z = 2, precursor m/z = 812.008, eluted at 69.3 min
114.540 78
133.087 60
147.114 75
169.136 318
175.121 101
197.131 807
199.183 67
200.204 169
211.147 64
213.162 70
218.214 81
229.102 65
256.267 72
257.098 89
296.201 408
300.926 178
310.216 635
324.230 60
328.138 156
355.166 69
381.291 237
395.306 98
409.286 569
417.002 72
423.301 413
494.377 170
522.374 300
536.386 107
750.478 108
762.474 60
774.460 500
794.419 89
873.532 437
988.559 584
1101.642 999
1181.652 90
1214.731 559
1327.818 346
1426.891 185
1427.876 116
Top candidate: VPVLIIDVPLLFER (confidence 0.99)
Elemental formula: C79H131N17O19; Bond coverage: 9 of 13; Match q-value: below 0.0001; Measured neutral mass: 1622.001 Da; Order not fixed by the main ion series: P9-E13
Assignments:
mz,ion
169.136,a2
175.121,y1
197.131,b2
211.147,int(PL)
213.162,int(VL)
296.201,b3
310.216,int(PVL)
324.230,int(PLL)
381.291,a4
409.286,b4
423.301,int(PVLI)
494.377,a5
522.374,b5
536.386,int(PVLII)
762.474,y13++
774.460,y6
873.532,y7
988.559,y8
1101.642,y9
1214.731,y10
1327.818,y11
1426.891,y12

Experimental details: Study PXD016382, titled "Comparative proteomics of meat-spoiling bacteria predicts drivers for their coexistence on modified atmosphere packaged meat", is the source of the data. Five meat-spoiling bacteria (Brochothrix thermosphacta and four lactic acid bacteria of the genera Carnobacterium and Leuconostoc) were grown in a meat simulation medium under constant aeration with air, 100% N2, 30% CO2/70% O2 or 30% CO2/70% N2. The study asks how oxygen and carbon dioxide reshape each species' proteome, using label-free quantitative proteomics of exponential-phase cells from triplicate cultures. Conditions of this sample: material: bacterial cells; medium: meat simulation medium; time: exponential growth phase. Digested with trypsin. Instrument used: Q Exactive HF-X. Fragmentation used: HCD.